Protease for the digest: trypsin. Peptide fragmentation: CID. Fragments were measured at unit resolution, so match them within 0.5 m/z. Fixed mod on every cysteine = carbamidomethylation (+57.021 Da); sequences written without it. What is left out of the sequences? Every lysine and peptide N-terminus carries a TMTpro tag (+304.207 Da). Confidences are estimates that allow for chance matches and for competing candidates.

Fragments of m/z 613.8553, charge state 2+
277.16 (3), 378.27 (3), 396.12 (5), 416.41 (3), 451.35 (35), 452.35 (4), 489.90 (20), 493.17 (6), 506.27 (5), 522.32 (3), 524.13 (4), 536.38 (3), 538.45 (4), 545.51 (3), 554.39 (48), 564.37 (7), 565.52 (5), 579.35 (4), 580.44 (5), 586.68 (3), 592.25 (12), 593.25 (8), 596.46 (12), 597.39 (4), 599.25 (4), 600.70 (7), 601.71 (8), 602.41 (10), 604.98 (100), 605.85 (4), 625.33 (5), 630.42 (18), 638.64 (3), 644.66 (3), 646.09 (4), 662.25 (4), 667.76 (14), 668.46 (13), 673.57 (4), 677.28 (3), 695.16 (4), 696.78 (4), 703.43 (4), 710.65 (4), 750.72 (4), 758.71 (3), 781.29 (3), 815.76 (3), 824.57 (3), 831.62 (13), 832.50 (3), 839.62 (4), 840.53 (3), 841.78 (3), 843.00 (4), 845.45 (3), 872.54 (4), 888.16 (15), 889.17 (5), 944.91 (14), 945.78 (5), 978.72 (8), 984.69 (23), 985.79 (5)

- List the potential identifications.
  ALLTQFET
Conf.: 95%

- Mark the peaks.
  378.27: y3-H2O; 396.12: y3; 506.27: y4-H2O; 602.41: b3; 604.98: parent-H2O^2; 625.33: y5; 703.43: b4; 831.62: b5; 832.50: b5 isotope; 978.72: b6

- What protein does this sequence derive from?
  PWWP domain-containing protein 2A (PWWP2A, Q96N64), residues 748 to 755.